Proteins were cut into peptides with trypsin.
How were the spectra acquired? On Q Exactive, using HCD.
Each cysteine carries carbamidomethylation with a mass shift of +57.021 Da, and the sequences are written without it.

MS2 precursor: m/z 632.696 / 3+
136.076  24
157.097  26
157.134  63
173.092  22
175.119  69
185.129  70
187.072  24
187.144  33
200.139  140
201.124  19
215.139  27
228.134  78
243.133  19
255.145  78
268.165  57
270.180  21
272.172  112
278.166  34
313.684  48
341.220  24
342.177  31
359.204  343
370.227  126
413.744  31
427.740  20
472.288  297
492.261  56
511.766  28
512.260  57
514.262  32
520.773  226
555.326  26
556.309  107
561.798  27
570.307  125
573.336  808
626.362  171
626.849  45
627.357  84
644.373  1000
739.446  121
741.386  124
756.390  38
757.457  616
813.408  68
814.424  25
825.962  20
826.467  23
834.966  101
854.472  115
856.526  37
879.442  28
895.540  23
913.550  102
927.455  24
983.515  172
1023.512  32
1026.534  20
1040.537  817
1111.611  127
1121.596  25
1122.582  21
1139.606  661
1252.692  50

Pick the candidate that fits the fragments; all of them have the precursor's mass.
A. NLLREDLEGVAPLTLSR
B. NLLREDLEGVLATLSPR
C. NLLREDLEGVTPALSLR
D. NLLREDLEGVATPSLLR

Answer: B

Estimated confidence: 0.90
Identified fragments: internal GV = 157.097, internal LA-CO = 157.134, internal AT = 173.092, y1 = 175.119, internal LA = 185.129, internal EG = 187.072, internal TL-CO = 187.144, a2 = 200.139, internal LS = 201.124, internal TL = 215.139, b2 = 228.134, internal LE = 243.133, y2-NH3 = 255.145, internal GVL = 270.180, y2 = 272.172, y5-H2O^2 = 278.166, b5^2 = 313.684, b3 = 341.220, y3-NH3 = 342.177, y3 = 359.204, y7-H2O^2 = 370.227, b7^2 = 427.740, y4 = 472.288, b8^2 = 492.261, b9-H2O^2 = 511.766, b9-NH3^2 = 512.260, internal LRED = 514.262, b9^2 = 520.773, y5-H2O = 555.326, y5-NH3 = 556.309, b10-NH3^2 = 561.798, b10^2 = 570.307, y5 = 573.336, b5 = 626.362, b11^2 = 626.849, y6 = 644.373, y7-H2O = 739.446, b6 = 741.386, y7 = 757.457, y15-H2O^2 = 825.962, y15-H2O^2+i = 826.467, y15^2 = 834.966, b7 = 854.472, y8 = 856.526, y9-H2O = 895.540, y9 = 913.550, b8 = 983.515, b9-NH3 = 1023.512, b9 = 1040.537, a10 = 1111.611, b10-H2O = 1121.596, b10-NH3 = 1122.582, b10 = 1139.606, b11 = 1252.692